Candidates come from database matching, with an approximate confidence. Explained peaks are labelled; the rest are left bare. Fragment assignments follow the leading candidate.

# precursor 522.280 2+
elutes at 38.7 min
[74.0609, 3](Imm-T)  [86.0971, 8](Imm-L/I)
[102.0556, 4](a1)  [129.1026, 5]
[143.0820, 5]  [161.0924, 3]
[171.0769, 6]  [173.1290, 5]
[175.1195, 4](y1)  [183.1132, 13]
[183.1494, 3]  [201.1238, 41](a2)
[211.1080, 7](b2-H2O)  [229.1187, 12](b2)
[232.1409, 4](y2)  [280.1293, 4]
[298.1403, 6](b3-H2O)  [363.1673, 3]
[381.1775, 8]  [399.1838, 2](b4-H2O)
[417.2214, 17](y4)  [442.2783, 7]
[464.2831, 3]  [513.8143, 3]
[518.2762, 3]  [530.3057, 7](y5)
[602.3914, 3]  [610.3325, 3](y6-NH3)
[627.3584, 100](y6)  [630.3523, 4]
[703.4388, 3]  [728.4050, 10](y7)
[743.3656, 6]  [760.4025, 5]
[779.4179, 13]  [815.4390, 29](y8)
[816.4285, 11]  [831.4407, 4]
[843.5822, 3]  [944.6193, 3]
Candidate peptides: {"EVSTPLGQGR": "almost certain"}
PTMs: none; Formula: C43H74N14O16; Calculated monoisotopic mass: 1042.5407 Da; Cleavages seen: 7 of 9; Residues the ladder does not order: E1-V2, G7-Q8

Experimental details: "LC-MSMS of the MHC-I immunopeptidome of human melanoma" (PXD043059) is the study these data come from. The sample was taken from Homo sapiens. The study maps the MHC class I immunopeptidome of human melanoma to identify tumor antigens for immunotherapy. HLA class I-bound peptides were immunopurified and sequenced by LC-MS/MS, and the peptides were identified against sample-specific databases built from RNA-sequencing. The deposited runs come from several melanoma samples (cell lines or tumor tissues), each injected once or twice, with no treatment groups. Conditions of this sample: extract: MHC class I immunoprecipitated peptides. Take into account that no protease digestion was applied to these peptides. MS/MS acquired on orbitrap.